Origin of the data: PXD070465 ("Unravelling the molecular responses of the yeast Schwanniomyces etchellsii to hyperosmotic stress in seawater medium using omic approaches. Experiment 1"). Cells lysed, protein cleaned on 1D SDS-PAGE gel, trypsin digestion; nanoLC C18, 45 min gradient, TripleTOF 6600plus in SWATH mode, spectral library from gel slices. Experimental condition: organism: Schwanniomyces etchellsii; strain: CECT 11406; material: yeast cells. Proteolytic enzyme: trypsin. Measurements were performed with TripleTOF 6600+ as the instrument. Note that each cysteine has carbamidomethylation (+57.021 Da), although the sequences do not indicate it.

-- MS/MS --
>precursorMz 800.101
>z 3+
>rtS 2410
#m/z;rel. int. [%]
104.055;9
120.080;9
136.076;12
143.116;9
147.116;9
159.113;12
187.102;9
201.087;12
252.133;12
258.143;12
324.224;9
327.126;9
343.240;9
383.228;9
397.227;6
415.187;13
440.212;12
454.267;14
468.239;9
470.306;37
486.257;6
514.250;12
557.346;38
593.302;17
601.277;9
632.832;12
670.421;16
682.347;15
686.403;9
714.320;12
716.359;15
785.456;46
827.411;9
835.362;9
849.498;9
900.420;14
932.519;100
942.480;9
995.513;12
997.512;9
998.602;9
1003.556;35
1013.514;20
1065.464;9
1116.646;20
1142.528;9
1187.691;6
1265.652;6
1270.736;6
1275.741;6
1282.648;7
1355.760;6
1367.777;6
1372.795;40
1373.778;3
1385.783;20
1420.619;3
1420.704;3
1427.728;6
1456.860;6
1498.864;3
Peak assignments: 120.080 = immonium F; 159.113 = a2; 201.087 = int AE; 258.143 = b3; 383.228 = int ALPT; 454.267 = int PTALA; 468.239 = b5-18; 470.306 = y4; 486.257 = b5; 557.346 = y5; 601.277 = b6; 670.421 = y6; 682.347 = b7-18; 785.456 = y7; 900.420 = b9; 932.519 = y8; 995.513 = b10-18; 1003.556 = y9; 1013.514 = b10; 1116.646 = y10; 1187.691 = y11; 1270.736 = y12-18; 1282.648 = b13; 1367.777 = y13-18; 1385.783 = y13; 1498.864 = y14
Peptide: SVAEVDVEALPTALAFDISPVVR
ID confidence: near certain
PTMs: none | Cleavages seen: 13 of 22 | Residues whose order the peaks leave open: S1-A3, E4-V5, V7-A9, P11-T12, P20-R23